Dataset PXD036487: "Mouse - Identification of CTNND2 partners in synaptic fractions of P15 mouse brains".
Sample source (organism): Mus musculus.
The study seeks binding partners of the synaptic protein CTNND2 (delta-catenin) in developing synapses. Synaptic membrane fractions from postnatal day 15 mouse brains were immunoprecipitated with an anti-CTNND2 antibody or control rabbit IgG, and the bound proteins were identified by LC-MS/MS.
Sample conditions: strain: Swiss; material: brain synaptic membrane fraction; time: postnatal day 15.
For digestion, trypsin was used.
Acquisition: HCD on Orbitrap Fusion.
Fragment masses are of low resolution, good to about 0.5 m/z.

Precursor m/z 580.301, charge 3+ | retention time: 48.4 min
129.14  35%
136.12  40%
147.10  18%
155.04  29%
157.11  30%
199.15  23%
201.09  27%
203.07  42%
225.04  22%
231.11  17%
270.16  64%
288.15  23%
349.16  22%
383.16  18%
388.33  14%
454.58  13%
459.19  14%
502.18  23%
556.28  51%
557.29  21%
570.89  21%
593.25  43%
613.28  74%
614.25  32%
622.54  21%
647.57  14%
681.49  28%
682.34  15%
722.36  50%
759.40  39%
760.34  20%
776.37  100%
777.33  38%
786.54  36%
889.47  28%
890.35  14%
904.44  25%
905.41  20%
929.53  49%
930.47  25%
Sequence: KLAELYGEIESERTT (very high)
Monoisotopic mass: 1737.8785 Da
Share of listed intensity explained: 20%
Backbone bonds with an ion: 5 of 14
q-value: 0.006
Protein match: Cadherin 18 (Cdh18, E9Q9Q6)
Protein's organism: Mus musculus
Observed mass: 1737.881 Da
Interpreted peaks:
129.14  35% (n/a)
136.12  40% (Y immonium)
147.10  18% (n/a)
155.04  29% (n/a)
157.11  30% (b3^2+)
199.15  23% (n/a)
201.09  27% (n/a)
203.07  42% (n/a)
225.04  22% (b2-NH3)
231.11  17% (n/a)
270.16  64% (n/a)
288.15  23% (n/a)
349.16  22% (n/a)
383.16  18% (n/a)
388.33  14% (b7^2+)
454.58  13% (n/a)
459.19  14% (n/a)
502.18  23% (y9-H2O^2+)
556.28  51% (n/a)
557.29  21% (n/a)
570.89  21% (n/a)
593.25  43% (y5)
613.28  74% (n/a)
614.25  32% (n/a)
622.54  21% (n/a)
647.57  14% (n/a)
681.49  28% (n/a)
682.34  15% (n/a)
722.36  50% (y6)
759.40  39% (n/a)
760.34  20% (n/a)
776.37  100% (n/a)
777.33  38% (n/a)
786.54  36% (n/a)
889.47  28% (n/a)
890.35  14% (n/a)
904.44  25% (b8)
905.41  20% (n/a)
929.53  49% (n/a)
930.47  25% (n/a)